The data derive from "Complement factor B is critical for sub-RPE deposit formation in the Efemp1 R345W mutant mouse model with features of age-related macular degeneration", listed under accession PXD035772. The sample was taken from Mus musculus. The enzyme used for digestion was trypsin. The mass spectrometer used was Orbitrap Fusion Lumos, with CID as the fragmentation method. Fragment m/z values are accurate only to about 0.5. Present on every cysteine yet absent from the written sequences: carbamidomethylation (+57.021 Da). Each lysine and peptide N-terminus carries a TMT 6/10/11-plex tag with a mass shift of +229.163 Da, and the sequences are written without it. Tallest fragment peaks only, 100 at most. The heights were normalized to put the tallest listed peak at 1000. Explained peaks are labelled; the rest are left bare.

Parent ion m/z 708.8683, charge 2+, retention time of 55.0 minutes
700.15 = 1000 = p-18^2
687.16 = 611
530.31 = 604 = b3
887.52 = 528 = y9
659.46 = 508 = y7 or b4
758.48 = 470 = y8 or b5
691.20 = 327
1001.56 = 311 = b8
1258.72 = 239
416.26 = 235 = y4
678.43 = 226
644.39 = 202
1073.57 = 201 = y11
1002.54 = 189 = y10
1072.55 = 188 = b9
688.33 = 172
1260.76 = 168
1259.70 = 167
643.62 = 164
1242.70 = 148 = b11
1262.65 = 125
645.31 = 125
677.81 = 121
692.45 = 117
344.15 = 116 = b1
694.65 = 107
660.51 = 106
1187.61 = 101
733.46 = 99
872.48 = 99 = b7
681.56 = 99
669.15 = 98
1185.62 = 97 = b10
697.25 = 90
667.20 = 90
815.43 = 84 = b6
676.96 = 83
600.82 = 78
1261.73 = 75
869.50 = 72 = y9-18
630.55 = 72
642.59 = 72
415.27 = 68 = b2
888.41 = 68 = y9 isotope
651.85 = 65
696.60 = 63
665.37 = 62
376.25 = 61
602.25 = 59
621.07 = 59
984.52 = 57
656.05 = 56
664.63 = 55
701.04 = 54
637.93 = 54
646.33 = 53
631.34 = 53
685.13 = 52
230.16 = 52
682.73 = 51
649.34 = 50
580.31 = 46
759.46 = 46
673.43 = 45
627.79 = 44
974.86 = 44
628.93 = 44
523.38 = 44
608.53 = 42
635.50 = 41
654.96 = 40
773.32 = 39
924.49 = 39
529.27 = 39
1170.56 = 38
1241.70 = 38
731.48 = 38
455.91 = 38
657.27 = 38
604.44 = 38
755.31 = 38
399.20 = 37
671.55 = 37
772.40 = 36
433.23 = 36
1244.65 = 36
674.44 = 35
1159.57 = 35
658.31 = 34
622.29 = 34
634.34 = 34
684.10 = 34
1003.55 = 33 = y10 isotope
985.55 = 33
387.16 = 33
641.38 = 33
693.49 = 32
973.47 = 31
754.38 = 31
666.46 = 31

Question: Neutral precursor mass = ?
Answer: Using (m/z − 1.00728) × 2, the mass is 1415.722 Da.

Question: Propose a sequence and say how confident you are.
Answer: NADEVGGEALGR, secure, 99%

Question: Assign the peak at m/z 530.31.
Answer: The ion at m/z 530.31 is b3, corresponding to the first 3 residues (NAD), charge 1+.

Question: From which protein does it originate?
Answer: Beta-globin (Hbbt1, A8DUK2), residues 20 to 31 (other genes whose proteins hold it: 1).

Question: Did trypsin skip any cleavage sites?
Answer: Zero.

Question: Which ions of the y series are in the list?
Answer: y4, y9, y10 and y11.